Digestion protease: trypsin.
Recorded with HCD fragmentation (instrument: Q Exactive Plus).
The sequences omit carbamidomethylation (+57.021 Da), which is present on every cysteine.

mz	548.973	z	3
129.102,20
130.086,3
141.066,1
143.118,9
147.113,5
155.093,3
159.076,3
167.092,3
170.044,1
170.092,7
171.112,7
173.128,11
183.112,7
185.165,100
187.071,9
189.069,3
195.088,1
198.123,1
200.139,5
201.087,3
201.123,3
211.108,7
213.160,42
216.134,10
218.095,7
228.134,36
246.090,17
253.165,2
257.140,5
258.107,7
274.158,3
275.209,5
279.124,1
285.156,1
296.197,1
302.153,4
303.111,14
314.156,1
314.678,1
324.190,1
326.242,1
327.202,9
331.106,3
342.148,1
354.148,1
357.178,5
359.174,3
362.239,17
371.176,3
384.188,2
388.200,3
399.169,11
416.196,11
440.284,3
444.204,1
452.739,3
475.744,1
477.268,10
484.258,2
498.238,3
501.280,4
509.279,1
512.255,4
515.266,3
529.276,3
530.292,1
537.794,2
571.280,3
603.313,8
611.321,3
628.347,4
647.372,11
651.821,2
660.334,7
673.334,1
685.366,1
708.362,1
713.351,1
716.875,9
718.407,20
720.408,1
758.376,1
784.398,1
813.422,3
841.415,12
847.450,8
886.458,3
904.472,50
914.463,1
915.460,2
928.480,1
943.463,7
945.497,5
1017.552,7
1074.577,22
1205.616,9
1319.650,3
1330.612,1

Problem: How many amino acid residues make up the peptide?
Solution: Length: 16 residues.

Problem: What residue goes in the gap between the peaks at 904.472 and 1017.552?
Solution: It works out to 113.080, which fits leucine or isoleucine (L/I) (residue mass 113.084).

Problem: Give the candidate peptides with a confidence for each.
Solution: IVLNMGIGEAVADSKK (confidence 99%)

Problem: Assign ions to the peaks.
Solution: {"185.165": "a2", "904.472": "y9", "213.160": "b2", "228.134": "internal LN", "1074.577": "y11", "129.102": "y1-H2O", "718.407": "y7", "246.090": "internal NM", "362.239": "y3", "303.111": "internal NMG", "647.372": "y6", "416.196": "internal LNMG", "477.268": "y4", "216.134": "internal SK", "143.118": "internal GI-CO", "716.875": "y14^2", "1205.616": "y12", "187.071": "internal GE", "327.202": "internal VLN", "603.313": "y12^2", "847.450": "y8", "171.112": "internal GI", "258.107": "internal GEA", "1017.552": "y10", "218.095": "internal NM-CO", "660.334": "y13^2", "147.113": "y1", "275.209": "y2", "357.178": "internal GIGE", "200.139": "internal LN-CO", "302.153": "internal MGI", "628.347": "b6", "130.086": "y1-NH3", "359.174": "internal LNM", "440.284": "b4", "886.458": "y9-H2O", "529.276": "y11-NH3^2", "452.739": "y9^2", "611.321": "b6-NH3", "159.076": "internal GE-CO", "201.087": "internal EA", "1319.650": "y13", "189.069": "internal MG", "537.794": "y11^2", "651.821": "y13-NH3^2", "708.362": "y14-NH3^2", "326.242": "b3", "509.279": "y10^2", "198.123": "internal SK-H2O", "324.190": "y6^2", "530.292": "y5-H2O"}

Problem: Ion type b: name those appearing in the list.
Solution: b2, b3, b4 and b6.